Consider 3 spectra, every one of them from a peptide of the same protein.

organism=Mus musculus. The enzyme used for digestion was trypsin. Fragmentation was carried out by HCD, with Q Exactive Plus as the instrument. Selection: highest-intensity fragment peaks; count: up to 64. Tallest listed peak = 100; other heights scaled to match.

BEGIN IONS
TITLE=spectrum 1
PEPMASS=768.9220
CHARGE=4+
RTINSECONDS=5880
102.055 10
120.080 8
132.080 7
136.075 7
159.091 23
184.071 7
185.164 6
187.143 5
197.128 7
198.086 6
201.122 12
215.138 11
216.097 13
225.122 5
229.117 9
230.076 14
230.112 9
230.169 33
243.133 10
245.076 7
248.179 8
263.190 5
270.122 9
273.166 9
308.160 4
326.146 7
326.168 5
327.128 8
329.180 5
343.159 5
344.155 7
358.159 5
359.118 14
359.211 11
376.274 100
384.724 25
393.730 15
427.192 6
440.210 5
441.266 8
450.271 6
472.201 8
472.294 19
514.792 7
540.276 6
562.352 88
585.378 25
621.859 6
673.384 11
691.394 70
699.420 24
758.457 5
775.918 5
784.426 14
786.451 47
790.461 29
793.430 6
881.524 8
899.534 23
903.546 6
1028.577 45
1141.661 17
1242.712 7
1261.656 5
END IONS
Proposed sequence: (+229.16)-ELLNSIELTQNTLINDELVEWK(+229.16)
Chance of being right: 99%
Peak labels: 102.055 Imm-E, 159.091 Imm-W, 187.143 int LT-CO, 197.128 int LT-H2O, 198.086 int NT-H2O, 201.122 int SI, 215.138 int LT, 216.097 int NT, 225.122 int IE-H2O, 229.117 int VE, 230.076 int ND, 230.112 int TQ, 230.169 intact tag, 243.133 int IE, 245.076 int DE, 273.166 y2-NH3++, 326.146 int TQN-H2O, 329.180 int NTL, 343.159 int IND, 344.155 int TQN, 358.159 int DEL, 359.118 int NDE, 359.211 b1, 376.274 y1, 472.201 int INDE, 472.294 b2, 562.352 y2, 585.378 b3, 673.384 y3-H2O, 691.394 y3, 699.420 b4, 758.457 a5, 786.451 b5, 790.461 y4, 881.524 b6-H2O, 899.534 b6, 903.546 y5, 1028.577 b7, 1141.661 b8, 1242.712 b9, 1261.656 y8

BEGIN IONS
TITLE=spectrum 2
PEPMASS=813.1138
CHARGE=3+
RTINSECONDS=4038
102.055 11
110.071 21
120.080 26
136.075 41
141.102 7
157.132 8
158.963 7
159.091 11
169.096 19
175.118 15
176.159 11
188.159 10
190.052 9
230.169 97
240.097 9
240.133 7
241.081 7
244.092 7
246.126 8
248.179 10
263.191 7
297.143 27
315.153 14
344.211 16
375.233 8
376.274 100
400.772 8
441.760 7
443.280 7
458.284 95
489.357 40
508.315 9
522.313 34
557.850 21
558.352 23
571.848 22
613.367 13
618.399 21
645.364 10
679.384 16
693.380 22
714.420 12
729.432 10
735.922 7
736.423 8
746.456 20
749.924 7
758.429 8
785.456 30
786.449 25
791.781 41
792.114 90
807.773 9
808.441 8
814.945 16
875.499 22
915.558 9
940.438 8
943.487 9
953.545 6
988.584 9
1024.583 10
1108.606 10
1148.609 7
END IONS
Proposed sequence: (+229.16)-NVK(+229.16)DQVM(+15.99)C(+57.02)IEQEIK(+229.16)
Chance of being right: 99%
Peak labels: 102.055 Imm-E, 230.169 intact tag, 344.211 b1, 376.274 y1, 400.772 b3++, 443.280 b2, 458.284 b4++, 489.357 y2, 522.313 b5++, 571.848 b6++, 618.399 y3, 645.364 b7++, 729.432 y4-NH3, 746.456 y4, 791.781 precursor-CH4SO+++, 792.114 precursor-CH4SO+++ isotope, 875.499 y5, 915.558 b4, 988.584 y6, 1148.609 y7

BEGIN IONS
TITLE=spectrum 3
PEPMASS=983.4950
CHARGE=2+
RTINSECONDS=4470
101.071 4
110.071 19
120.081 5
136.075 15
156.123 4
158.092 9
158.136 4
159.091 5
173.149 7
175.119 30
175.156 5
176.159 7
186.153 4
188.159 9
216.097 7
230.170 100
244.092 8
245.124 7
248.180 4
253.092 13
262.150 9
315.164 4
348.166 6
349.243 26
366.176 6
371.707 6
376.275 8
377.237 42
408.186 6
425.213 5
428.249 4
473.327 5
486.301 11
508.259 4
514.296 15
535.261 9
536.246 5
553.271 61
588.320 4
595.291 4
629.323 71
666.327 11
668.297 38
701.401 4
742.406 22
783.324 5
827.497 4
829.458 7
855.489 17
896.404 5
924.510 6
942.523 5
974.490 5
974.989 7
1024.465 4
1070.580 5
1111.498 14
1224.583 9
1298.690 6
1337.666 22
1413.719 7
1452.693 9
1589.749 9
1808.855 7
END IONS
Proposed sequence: (+229.16)-FHDLLSQLDDQYSR
Chance of being right: 99%
Peak labels: 101.071 Imm-Q, 110.071 Imm-H, 120.081 Imm-F, 136.075 Imm-Y, 158.092 y1-NH3, 175.119 y1, 216.097 int SQ, 230.170 intact tag, 244.092 int DQ, 245.124 y2-NH3, 253.092 int HD, 262.150 y2, 349.243 a1, 366.176 int HDL, 377.237 b1, 408.186 y3-NH3, 425.213 y3, 486.301 a2, 514.296 b2, 535.261 y4-H2O, 536.246 y4-NH3, 553.271 y4, 629.323 b3, 668.297 y5, 742.406 b4, 783.324 y6, 827.497 a5, 855.489 b5, 896.404 y7, 924.510 b6-H2O, 942.523 b6, 974.490 precursor-H2O++, 974.989 precursor-NH3++, 1024.465 y8, 1070.580 b7, 1111.498 y9, 1224.583 y10, 1298.690 b9, 1337.666 y11, 1413.719 b10, 1452.693 y12, 1589.749 y13

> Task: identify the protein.
Signal transducer and activator of transcription 1 (Stat1, P42225).

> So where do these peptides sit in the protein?
FHDLLSQLDDQYSR (57-70), NVKDQVMCIEQEIK (148-161), ELLNSIELTQNTLINDELVEWK (219-240).

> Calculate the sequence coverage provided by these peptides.
7% of the sequence (50 out of 749 residues).